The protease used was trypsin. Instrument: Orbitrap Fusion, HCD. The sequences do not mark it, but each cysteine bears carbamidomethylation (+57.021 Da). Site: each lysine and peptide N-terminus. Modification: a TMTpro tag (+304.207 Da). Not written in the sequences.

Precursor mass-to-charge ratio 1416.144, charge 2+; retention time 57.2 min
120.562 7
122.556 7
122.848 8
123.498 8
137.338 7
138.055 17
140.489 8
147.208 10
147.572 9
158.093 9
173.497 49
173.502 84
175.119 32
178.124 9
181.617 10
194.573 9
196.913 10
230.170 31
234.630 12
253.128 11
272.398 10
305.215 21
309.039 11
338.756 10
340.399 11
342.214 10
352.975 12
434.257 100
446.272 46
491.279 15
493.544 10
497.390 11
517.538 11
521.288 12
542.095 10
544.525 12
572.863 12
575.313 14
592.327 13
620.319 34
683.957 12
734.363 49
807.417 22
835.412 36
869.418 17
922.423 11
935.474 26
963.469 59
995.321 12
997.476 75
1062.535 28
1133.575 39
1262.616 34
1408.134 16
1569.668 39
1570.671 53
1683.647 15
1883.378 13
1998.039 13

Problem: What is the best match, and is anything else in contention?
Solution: EGENTQVAEPEACDQMYESLAR
How sure: 99%
Other possibilities: n/a

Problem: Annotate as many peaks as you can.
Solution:
- y1-17, 158.093
- y1, 175.119
- cleaved tag, 305.215
- y3-17, 342.214
- b1, 434.257
- y4, 446.272
- b2, 491.279
- y5, 575.313
- a3, 592.327
- b3, 620.319
- b4, 734.363
- a5, 807.417
- b5, 835.412
- y7, 869.418
- a6, 935.474
- b6, 963.469
- y8, 997.476
- b7, 1062.535
- b8, 1133.575
- b9, 1262.616
- y13, 1569.668
- y13 isotope, 1570.671

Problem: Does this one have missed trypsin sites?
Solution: The peptide contains none.

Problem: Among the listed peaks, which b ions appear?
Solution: b1, b2, b3, b4, b5, b6, b7, b8 and b9.

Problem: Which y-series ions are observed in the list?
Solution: y1, y4, y5, y7, y8 and y13.